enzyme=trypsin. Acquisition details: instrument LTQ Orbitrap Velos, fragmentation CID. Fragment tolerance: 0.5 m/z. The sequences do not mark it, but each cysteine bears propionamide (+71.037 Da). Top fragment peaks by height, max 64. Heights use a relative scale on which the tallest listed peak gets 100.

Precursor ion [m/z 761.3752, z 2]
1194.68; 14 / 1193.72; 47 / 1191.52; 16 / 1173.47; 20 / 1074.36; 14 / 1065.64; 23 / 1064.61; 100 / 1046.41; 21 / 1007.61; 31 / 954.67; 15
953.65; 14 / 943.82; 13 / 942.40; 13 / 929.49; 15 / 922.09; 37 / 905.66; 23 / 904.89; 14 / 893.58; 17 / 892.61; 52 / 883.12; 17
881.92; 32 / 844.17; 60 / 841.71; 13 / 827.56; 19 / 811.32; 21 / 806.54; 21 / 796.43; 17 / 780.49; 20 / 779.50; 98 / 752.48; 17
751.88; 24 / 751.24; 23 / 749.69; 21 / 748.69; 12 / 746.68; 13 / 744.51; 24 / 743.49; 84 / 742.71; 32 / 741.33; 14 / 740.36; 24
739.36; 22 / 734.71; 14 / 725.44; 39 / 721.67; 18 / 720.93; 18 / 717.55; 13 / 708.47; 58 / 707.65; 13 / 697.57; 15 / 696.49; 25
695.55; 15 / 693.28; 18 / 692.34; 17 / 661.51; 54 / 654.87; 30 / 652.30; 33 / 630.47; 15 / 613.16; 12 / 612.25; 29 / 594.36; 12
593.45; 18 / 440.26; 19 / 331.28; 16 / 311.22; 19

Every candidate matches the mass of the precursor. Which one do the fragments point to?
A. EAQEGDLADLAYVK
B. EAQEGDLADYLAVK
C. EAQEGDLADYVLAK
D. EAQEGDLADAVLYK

(C)
Matched ions (b and y): 12 for A, 12 for B, 14 for C and 12 for D.

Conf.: high, 99%
Identified fragments: 331.28 = y3 | 593.45 = y5 | 708.47 = y6 | 779.50 = y7 | 892.61 = y8 | 1007.61 = y9 | 1064.61 = y10 | 1193.72 = y11 | 661.51 = y12++ | 743.49 = b7 | 929.49 = b9 | 1191.52 = b11 | 311.22 = b3-H2O | 440.26 = b4-H2O | 612.25 = b6-H2O | 725.44 = b7-H2O | 796.43 = b8-H2O | 613.16 = b6-H2O iso1 | 744.51 = b7 iso1 | 780.49 = y7 iso1 | 893.58 = y8 iso1 | 1065.64 = y10 iso1 | 1194.68 = y11 iso1